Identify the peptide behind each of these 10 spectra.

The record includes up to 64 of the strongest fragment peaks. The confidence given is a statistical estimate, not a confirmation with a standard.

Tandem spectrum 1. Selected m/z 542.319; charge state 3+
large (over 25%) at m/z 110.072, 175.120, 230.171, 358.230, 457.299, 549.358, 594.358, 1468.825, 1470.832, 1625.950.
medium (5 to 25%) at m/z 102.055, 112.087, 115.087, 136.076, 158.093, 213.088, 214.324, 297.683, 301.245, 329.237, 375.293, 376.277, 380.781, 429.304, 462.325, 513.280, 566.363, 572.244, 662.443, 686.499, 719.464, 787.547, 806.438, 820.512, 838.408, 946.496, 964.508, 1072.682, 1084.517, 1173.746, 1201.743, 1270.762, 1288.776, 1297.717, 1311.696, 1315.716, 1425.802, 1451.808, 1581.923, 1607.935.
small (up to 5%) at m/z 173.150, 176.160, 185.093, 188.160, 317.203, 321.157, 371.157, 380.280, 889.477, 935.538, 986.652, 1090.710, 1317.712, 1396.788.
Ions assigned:
* 175.120 = y1
* 838.408 = y7
* 329.237 = b1
* 686.499 = b2
* 787.547 = b3
* 1072.682 = b6
* 158.093 = y1-NH3
* 321.157 = y2-NH3
* 301.245 = a1
* 112.087 = Imm-R-NH3
* 136.076 = Imm-Y
* 230.171 = cleaved tag
Peptide matches:
1. [+229.1629]-VK[+229.1629]TPTSQSYR [90%]
Calculated monoisotopic mass: 1623.9350 Da | Cleavages seen: 5 of 9

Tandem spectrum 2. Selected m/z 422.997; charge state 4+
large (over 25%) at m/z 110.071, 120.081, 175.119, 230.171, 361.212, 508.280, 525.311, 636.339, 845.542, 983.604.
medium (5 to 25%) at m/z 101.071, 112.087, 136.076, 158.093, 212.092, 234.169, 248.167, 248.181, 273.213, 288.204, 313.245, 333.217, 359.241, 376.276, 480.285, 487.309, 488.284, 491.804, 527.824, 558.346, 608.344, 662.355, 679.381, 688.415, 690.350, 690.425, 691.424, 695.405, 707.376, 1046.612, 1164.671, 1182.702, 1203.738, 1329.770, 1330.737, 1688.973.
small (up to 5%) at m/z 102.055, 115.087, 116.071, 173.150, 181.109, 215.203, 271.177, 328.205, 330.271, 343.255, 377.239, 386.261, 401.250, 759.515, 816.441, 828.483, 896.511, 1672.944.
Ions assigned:
* 175.119 = y1
* 288.204 = y2
* 359.241 = y3
* 488.284 = y4
* 845.542 = y5
* 491.804 = y6(2+)
* 328.205 = y6(3+)
* 361.212 = b1
* 508.280 = b2
* 636.339 = b3
* 707.376 = b4
* 1330.737 = b7
* 158.093 = y1-NH3
* 271.177 = y2-NH3
* 1164.671 = y8-NH3
* 690.350 = b4-NH3
* 333.217 = a1
* 480.285 = a2
* 608.344 = a3
* 679.381 = a4
* 1688.973 = precursor
* 487.309 = internal K[+229.1629]E
* 558.346 = internal K[+229.1629]EA
* 695.405 = internal AHK[+229.1629]E
* 101.071 = Imm-Q
* 102.055 = Imm-E
* 110.071 = Imm-H
* 112.087 = Imm-R-NH3
* 120.081 = Imm-F
* 230.171 = cleaved tag
Peptide matches:
1. [+229.1629]-MFQAHK[+229.1629]EAIR [99%]
Calculated monoisotopic mass: 1687.9598 Da | Cleavages seen: 9 of 9

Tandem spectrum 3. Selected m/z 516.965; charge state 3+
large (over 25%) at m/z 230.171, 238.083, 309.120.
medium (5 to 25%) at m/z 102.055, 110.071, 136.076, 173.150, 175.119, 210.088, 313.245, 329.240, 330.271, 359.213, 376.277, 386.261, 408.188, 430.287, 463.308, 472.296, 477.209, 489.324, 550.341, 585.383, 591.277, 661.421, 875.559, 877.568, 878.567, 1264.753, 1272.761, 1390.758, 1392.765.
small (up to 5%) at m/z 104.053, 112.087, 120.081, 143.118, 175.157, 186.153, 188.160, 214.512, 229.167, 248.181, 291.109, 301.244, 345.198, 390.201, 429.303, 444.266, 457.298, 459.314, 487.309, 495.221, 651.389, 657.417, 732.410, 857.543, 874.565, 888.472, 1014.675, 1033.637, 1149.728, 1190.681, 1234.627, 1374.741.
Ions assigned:
* 175.119 = y1
* 661.421 = y3
* 1190.681 = y8
* 359.213 = b1
* 472.296 = b2
* 585.383 = b3
* 888.472 = b6
* 102.055 = Imm-E
* 104.053 = Imm-M
* 112.087 = Imm-R-NH3
* 230.171 = cleaved tag
Peptide matches:
1. [+229.1629]-ELLMGDK[+229.1629]ER [90%]
Calculated monoisotopic mass: 1547.8747 Da | Cleavages seen: 5 of 8

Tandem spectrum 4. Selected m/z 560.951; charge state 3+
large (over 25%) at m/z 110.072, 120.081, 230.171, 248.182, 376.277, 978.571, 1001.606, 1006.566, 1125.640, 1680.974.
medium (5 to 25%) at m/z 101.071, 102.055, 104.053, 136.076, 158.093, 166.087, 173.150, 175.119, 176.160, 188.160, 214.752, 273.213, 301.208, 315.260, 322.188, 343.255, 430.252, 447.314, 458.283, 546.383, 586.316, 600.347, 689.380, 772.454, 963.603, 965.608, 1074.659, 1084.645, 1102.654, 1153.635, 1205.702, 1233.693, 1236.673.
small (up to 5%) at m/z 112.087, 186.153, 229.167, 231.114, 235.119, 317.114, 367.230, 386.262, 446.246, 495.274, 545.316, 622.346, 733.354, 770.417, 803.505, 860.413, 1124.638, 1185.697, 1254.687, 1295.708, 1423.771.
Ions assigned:
* 166.087 = y1
* 343.255 = b1
* 458.283 = b2
* 545.316 = b3
* 772.454 = b5
* 1006.566 = b7
* 1153.635 = b8
* 495.274 = b7-NH3(2+)
* 1236.673 = b9-CH4SO
* 315.260 = a1
* 978.571 = a7
* 1125.640 = a8
* 101.071 = Imm-Q
* 104.053 = Imm-M
* 110.072 = Imm-H
* 112.087 = Imm-R-NH3
* 120.081 = Imm-F
* 230.171 = cleaved tag
Peptide matches:
1. [+229.1629]-LDSARPHFM[+15.9949]SQF [99%]
Calculated monoisotopic mass: 1679.8293 Da | Cleavages seen: 7 of 11

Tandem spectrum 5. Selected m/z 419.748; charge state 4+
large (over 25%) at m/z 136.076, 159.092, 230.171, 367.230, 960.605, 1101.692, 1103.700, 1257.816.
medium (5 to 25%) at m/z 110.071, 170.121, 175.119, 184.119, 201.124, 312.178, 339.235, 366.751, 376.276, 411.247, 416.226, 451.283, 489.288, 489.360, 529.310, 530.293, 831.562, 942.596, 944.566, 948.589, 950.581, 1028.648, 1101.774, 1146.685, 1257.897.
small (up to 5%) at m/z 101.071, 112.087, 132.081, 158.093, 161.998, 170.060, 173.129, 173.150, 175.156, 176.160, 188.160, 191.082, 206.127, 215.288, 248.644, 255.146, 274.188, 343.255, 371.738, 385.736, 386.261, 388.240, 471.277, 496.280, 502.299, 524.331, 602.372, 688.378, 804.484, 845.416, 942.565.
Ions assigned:
* 175.119 = y1
* 366.751 = y4(2+)
* 831.562 = y5
* 960.605 = y6
* 1146.685 = y7
* 367.230 = b1
* 184.119 = b1(2+)
* 530.293 = b2
* 845.416 = b4
* 158.093 = y1-NH3
* 942.596 = y6-H2O
* 339.235 = a1
* 502.299 = a2
* 688.378 = a3
* 110.071 = Imm-H
* 112.087 = Imm-R-NH3
* 136.076 = Imm-Y
* 159.092 = Imm-W
* 230.171 = cleaved tag
Peptide matches:
1. [+229.1629]-HYWEVTVK[+229.1629]R [98%]
Calculated monoisotopic mass: 1674.9612 Da | Cleavages seen: 6 of 8

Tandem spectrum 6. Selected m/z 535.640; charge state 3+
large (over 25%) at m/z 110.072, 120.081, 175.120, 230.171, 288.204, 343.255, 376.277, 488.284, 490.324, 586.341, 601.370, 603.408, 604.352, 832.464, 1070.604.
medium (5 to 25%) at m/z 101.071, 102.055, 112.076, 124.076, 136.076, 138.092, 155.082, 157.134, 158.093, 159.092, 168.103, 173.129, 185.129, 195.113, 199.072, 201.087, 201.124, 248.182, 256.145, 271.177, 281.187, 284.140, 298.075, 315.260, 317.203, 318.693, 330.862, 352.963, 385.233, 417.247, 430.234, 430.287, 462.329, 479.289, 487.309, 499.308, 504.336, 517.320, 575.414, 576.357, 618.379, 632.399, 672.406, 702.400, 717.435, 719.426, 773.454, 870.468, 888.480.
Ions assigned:
* 175.120 = y1
* 288.204 = y2
* 417.247 = y3
* 488.284 = y4
* 601.370 = y5
* 672.406 = y6
* 773.454 = y7
* 888.480 = y8
* 317.203 = b1
* 430.287 = b2
* 517.320 = b3
* 604.352 = b4
* 717.435 = b5
* 832.464 = b6
* 158.093 = y1-NH3
* 271.177 = y2-NH3
* 870.468 = y8-H2O
* 499.308 = b3-H2O
* 586.341 = b4-H2O
* 576.357 = a4
* 102.055 = Imm-E
* 230.171 = cleaved tag
Peptide matches:
1. [+229.1629]-SLSSLDTALAELR [99%]
Calculated monoisotopic mass: 1603.8984 Da | Cleavages seen: 12 of 12

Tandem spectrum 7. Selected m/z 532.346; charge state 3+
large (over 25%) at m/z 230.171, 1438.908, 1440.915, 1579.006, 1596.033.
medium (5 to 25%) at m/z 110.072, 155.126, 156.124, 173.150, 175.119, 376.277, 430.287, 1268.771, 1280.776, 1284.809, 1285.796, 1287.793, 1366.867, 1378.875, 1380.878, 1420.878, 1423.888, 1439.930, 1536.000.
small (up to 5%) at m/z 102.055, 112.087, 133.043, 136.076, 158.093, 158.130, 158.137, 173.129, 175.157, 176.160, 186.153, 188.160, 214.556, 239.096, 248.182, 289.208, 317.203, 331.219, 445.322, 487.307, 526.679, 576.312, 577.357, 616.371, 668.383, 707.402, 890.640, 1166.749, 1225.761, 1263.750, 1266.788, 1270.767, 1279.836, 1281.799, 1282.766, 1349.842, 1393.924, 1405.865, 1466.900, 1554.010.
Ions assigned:
* 175.119 = y1
* 445.322 = y3(2+)
* 317.203 = b1
* 430.287 = b2
* 577.357 = b3
* 158.093 = y1-NH3
* 289.208 = a1
* 102.055 = Imm-E
* 112.087 = Imm-R-NH3
* 230.171 = cleaved tag
Peptide matches:
1. [+229.1629]-SLFEK[+229.1629]K[+229.1629]R [90%]
Calculated monoisotopic mass: 1594.0175 Da | Cleavages seen: 5 of 6

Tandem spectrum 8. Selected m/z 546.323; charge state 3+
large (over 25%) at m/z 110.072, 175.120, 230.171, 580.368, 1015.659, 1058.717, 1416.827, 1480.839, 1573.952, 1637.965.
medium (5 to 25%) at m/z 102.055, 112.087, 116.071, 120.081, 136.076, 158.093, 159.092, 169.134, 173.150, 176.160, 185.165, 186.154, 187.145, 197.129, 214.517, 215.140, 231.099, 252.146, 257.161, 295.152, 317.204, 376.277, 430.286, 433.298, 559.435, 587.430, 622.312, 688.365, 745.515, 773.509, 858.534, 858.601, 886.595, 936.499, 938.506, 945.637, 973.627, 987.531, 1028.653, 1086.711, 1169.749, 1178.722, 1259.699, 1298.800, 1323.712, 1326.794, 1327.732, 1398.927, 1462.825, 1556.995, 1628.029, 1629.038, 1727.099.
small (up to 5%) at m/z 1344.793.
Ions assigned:
* 175.120 = y1
* 622.312 = y4
* 317.204 = b1
* 430.286 = b2
* 1015.659 = b5
* 1178.722 = b6
* 158.093 = y1-NH3
* 295.152 = y2-NH3
* 110.072 = Imm-H
* 112.087 = Imm-R-NH3
* 120.081 = Imm-F
* 136.076 = Imm-Y
* 230.171 = cleaved tag
Peptide matches:
1. [+229.1629]-SIIK[+229.1629]DYFHR [98%]
Calculated monoisotopic mass: 1635.9503 Da | Cleavages seen: 5 of 8

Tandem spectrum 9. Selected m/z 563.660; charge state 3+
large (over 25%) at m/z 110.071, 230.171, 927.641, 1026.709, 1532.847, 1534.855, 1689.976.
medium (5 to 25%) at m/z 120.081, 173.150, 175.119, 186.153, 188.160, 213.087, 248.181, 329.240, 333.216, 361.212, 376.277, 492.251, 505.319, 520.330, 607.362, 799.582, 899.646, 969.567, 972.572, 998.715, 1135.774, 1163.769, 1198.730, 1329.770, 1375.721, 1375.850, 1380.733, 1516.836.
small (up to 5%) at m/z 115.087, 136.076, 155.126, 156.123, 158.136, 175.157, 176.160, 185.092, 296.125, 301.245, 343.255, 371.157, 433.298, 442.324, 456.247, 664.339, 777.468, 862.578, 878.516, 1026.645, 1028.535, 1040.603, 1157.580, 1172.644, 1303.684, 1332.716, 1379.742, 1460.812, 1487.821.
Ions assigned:
* 376.277 = y1
* 505.319 = y2
* 862.578 = y3
* 361.212 = b1
* 492.251 = b2
* 664.339 = b4
* 333.216 = a1
* 136.076 = Imm-Y
* 230.171 = cleaved tag
Peptide matches:
1. [+229.1629]-MMATYK[+229.1629]EK[+229.1629] [90%]
Calculated monoisotopic mass: 1687.9610 Da | Cleavages seen: 6 of 7

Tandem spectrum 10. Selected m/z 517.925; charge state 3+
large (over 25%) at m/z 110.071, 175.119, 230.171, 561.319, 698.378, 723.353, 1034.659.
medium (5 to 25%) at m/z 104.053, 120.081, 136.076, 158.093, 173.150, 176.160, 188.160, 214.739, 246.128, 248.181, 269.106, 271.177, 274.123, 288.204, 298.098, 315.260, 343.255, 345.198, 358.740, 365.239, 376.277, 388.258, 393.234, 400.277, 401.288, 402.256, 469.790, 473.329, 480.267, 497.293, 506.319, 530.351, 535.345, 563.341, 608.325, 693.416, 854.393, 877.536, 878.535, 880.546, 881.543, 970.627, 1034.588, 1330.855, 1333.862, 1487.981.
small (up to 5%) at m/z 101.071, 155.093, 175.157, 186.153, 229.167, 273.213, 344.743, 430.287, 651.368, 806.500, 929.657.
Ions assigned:
* 175.119 = y1
* 288.204 = y2
* 401.288 = y3
* 561.319 = y4
* 698.378 = y5
* 393.234 = b1
* 480.267 = b2
* 608.325 = b3
* 723.353 = b4
* 854.393 = b5
* 158.093 = y1-NH3
* 271.177 = y2-NH3
* 365.239 = a1
* 101.071 = Imm-Q
* 104.053 = Imm-M
* 110.071 = Imm-H
* 136.076 = Imm-Y
* 230.171 = cleaved tag
Peptide matches:
1. [+229.1629]-YSQDMHC[+57.0215]LIR [99%]
Calculated monoisotopic mass: 1550.7537 Da | Cleavages seen: 9 of 9

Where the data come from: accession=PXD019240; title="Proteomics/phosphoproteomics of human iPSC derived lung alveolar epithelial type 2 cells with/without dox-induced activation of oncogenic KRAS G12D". Origin (species): Homo sapiens. The protease here was trypsin. Spectra from Q Exactive HF-X. These are deconvoluted peaks, so an ion of higher charge, the precursor included, can appear at its 1+ m/z.